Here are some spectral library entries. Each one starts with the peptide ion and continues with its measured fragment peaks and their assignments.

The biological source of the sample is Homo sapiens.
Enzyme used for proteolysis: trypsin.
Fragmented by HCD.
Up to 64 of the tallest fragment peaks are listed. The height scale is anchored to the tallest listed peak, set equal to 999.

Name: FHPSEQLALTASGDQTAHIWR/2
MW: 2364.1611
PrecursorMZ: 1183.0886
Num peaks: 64
110.072 93 H immonium
166.061 107
175.119 147 y1
212.119 55
235.119 33 internal-HP
257.140 141 a2
263.115 46
268.109 183
285.135 670 b2
296.125 44 internal-PSE-H2O
314.135 65 internal-PSE
361.199 200 y2
382.187 34 b3
442.194 196 internal-PSEQ
469.221 40 b4
474.283 131 y3
527.281 55
555.277 154 internal-PSEQL
598.263 78 b5
611.342 105 y4
626.316 178 internal-PSEQLA
682.379 58 y5
726.322 127 b6
739.399 97
783.429 47 y6
811.413 65 a7
822.435 35
839.405 197 b7
876.454 36
893.473 39 y7-H2O
910.443 203 b8
911.488 304 y7
995.537 32 a9
1023.526 186 b9
1026.508 54 y8
1032.018 87 y19-H2O++
1032.518 162 y19-NH3++
1037.876 44
1041.026 999 y19++
1083.536 145 y9
1100.557 50 y20-H2O++
1103.525 36
1109.557 70 y20++
1110.054 110 y20++ isotope
1124.575 68 b10
1142.656 43
1165.708 47
1170.566 353 y10
1174.086 129 prec-H2O++
1177.609 56 b11-H2O
1195.617 46 b11
1225.695 63
1241.605 347 y11
1267.732 37
1342.653 480 y12
1437.715 32 y13-H2O
1454.693 54 b14
1455.734 360 y13
1526.774 393 y14
1639.862 138 y15
1767.923 71 y16
1896.965 42 y17
1983.981 55 y18
2081.049 172 y19
ID confidence: 0.99